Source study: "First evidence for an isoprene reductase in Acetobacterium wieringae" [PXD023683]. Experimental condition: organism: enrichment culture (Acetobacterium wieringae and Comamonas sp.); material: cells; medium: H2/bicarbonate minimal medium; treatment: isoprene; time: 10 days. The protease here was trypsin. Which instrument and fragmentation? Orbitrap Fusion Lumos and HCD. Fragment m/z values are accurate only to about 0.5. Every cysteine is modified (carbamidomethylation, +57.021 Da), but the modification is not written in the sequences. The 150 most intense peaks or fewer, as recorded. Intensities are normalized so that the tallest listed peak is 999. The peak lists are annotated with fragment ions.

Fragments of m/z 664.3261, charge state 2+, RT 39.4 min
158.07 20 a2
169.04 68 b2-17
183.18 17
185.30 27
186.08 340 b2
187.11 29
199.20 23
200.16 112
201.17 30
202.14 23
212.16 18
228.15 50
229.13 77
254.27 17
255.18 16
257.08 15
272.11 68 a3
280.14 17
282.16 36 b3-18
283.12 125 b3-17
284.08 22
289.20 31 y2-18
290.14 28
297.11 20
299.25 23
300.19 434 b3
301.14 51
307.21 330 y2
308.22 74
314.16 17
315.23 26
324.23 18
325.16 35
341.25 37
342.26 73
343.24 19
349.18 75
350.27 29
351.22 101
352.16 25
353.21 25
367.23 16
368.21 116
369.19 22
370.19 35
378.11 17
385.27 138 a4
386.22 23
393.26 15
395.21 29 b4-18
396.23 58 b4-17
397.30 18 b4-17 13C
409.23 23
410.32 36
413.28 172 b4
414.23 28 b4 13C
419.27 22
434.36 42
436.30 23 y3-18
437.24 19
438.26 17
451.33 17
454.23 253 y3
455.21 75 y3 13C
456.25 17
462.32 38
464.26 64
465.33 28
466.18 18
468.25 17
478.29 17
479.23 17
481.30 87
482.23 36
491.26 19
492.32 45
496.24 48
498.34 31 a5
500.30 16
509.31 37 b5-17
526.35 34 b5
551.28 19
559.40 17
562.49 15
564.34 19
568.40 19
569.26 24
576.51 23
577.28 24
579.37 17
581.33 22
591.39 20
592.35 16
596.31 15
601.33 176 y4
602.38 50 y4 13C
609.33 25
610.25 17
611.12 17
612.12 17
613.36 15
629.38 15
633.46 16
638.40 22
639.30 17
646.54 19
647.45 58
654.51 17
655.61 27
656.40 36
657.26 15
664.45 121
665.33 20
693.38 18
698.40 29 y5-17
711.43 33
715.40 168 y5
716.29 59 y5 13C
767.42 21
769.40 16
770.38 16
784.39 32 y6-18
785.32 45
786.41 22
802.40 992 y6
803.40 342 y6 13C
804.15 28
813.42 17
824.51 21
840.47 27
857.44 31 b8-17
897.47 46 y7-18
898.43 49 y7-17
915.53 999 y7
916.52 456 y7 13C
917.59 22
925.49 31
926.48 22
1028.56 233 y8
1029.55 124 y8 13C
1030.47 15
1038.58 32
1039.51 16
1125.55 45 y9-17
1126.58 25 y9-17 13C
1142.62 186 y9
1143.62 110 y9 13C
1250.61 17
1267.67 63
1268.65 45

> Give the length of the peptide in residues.
The peptide is 11 residues long.

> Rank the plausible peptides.
ANNLLSNFFCK
Est. probability: 99%

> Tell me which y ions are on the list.
y2, y3, y4, y5, y6, y7, y8 and y9.

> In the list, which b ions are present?
b2, b3, b4 and b5.